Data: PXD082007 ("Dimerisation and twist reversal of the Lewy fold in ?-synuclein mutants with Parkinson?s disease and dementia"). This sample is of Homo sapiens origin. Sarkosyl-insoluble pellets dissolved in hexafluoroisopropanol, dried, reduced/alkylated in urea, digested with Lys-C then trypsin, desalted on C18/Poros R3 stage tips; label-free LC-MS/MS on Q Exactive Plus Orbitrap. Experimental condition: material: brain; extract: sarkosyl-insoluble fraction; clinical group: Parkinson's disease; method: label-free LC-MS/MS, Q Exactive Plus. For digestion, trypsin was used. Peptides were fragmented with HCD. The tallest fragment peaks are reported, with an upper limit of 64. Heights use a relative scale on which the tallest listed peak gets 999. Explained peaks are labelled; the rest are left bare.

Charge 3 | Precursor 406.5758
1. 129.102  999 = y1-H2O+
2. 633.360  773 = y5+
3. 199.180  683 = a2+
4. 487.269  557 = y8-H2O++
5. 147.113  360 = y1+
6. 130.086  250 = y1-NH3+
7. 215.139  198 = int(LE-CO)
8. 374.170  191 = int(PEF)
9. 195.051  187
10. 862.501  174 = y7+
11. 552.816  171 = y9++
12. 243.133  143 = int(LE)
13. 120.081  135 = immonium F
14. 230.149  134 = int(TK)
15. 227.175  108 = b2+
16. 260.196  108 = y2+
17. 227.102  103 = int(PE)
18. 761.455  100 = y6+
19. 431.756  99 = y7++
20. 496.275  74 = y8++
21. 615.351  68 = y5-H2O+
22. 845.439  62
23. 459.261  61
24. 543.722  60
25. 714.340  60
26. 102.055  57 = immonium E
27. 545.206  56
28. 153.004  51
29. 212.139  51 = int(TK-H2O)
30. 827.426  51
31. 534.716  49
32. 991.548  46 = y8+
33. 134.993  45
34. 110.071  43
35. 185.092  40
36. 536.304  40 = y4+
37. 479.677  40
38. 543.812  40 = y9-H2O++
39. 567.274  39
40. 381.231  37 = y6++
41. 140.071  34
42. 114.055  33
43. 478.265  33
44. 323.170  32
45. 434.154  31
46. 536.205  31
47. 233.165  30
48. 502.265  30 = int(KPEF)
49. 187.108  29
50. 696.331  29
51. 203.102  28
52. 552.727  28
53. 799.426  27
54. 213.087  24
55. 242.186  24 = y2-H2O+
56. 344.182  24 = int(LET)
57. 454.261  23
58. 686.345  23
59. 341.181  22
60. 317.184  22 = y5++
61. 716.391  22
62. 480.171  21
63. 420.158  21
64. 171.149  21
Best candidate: LLETKPEFLK
Conf.: secure
Also possible: none
Modifications: none | Molecular formula: C58H96N12O16 | Precursor error: -0.9 ppm | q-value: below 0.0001 | Measured neutral mass: 1216.706 Da | Order not shown by the fragments: E7-F8